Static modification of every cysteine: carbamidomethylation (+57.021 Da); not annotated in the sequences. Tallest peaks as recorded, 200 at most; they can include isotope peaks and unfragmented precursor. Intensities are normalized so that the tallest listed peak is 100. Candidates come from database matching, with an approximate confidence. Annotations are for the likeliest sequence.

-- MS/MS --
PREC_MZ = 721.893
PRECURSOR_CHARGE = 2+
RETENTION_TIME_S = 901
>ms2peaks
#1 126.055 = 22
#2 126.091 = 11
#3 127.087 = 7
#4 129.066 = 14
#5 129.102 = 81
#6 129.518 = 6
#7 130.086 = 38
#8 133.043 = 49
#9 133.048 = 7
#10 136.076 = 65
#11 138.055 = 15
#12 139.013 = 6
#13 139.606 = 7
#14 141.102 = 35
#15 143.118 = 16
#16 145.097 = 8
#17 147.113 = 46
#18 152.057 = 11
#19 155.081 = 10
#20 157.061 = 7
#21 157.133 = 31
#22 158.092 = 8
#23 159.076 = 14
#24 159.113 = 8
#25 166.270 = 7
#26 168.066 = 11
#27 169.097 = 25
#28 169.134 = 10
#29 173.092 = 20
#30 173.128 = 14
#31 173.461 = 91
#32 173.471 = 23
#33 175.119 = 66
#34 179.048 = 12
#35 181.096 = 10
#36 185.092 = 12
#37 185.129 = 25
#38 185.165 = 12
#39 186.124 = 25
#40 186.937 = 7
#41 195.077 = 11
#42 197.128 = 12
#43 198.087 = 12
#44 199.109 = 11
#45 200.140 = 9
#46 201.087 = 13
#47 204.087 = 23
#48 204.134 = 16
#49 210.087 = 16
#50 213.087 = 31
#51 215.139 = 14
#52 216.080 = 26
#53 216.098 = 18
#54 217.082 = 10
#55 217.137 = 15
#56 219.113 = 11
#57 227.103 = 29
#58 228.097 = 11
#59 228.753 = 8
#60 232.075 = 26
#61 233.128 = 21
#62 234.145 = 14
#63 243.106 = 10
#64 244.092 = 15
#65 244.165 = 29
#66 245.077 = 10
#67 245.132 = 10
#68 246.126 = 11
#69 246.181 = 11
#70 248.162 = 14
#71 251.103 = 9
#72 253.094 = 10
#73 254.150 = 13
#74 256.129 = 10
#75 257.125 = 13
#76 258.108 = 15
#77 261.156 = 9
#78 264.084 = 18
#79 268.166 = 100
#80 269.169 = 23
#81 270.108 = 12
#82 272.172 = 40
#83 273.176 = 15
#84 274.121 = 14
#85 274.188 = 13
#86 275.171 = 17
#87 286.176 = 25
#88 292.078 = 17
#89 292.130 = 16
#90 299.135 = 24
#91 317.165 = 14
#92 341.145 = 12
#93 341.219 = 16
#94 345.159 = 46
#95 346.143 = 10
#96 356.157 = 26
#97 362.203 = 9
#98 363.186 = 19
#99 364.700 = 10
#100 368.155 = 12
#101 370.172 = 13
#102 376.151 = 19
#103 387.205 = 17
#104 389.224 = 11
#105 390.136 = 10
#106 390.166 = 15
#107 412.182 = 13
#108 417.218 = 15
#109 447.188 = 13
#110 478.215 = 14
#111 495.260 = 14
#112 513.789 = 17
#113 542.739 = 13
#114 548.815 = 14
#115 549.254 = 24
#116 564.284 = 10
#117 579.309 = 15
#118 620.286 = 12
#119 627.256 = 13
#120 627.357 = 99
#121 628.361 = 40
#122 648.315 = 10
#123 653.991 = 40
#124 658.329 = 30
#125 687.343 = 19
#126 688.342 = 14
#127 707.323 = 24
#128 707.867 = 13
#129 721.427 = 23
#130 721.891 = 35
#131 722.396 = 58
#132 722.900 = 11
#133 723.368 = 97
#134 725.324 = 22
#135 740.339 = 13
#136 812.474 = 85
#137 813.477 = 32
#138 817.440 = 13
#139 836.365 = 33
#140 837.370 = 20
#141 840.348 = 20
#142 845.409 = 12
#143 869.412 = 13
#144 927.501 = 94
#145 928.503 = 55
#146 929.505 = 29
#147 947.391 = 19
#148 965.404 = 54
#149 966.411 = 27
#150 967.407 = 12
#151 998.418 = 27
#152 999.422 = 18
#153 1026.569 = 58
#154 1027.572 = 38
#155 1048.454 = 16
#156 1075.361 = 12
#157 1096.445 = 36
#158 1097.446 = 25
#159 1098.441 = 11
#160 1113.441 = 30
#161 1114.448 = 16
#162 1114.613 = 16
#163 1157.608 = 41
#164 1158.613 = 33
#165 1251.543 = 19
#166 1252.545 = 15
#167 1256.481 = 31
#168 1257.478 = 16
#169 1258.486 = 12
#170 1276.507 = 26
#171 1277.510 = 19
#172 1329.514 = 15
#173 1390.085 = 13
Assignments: y1 (175.119) | y2 (274.188) | y5 (627.357) | y7 (812.474) | y8 (927.501) | y9 (1026.569) | y9++ (513.789) | y10 (1157.608) | y10++ (579.309) | b2 (173.092) | b3 (286.176) | b4 (417.218) | y1-NH3 (158.092) | b2-H2O (155.081) | b3-H2O (268.166) | a2 (145.097) | a4 (389.224) | parent++ (721.891) | internal MVD (346.143) | b3-H2O iso1 (269.169) | y5 iso1 (628.361) | parent++ iso1 (722.396) | parent++ iso2 (722.900) | y7 iso1 (813.477) | y8 iso1 (928.503) | y8 iso2 (929.505) | y9 iso1 (1027.572) | y10 iso1 (1158.613)
Shortlist:
1) ATIMVDGKPQQVR [0.99]
Modifications: none
Calculated mass: 1441.7711 Da
Bonds covered: 8 of 12
Observed mass: 1441.771 Da
Order taken from the database: A1-T2, G7-K8, P9-Q11

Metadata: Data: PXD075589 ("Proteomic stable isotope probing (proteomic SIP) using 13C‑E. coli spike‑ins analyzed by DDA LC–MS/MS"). Sample details: organism: mouse gut microbiome with Escherichia coli spike-in; material: feces peptides spiked with E. coli peptides; treatment: 13C-labeled E. coli peptide spike-in; dose: 2 atom% 13C. The enzyme used for digestion was trypsin. Instrument: Orbitrap Fusion; fragmentation: HCD.